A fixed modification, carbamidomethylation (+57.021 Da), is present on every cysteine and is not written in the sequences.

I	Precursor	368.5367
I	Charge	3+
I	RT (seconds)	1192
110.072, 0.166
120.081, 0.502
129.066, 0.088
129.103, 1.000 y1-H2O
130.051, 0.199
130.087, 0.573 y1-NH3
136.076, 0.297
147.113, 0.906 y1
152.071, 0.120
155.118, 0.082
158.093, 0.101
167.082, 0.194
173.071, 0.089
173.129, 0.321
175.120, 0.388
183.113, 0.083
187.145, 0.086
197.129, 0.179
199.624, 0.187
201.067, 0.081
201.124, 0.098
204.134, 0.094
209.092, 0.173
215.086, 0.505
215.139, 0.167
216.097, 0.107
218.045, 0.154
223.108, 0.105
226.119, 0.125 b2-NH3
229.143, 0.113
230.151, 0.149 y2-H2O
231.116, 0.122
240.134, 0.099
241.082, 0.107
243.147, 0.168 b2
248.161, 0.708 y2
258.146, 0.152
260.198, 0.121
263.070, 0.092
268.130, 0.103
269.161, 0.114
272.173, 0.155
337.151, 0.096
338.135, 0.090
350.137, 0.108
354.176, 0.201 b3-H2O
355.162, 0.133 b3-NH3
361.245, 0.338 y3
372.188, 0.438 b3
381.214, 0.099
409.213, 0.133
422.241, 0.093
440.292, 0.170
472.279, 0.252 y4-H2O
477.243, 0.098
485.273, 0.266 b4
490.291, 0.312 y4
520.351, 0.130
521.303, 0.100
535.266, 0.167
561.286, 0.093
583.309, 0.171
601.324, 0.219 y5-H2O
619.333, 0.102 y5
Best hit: NKEIEELTK
Posterior probability: 99%
Molecular formula: C47H82N12O18 | Calculated monoisotopic mass: 1102.5870 Da | Share of listed intensity explained: 45% | Precursor neutral mass: 1102.588 Da

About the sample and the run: Species of origin: Homo sapiens. The proteins had been digested by trypsin. Peptides were fragmented with HCD and the spectra were recorded on Q Exactive.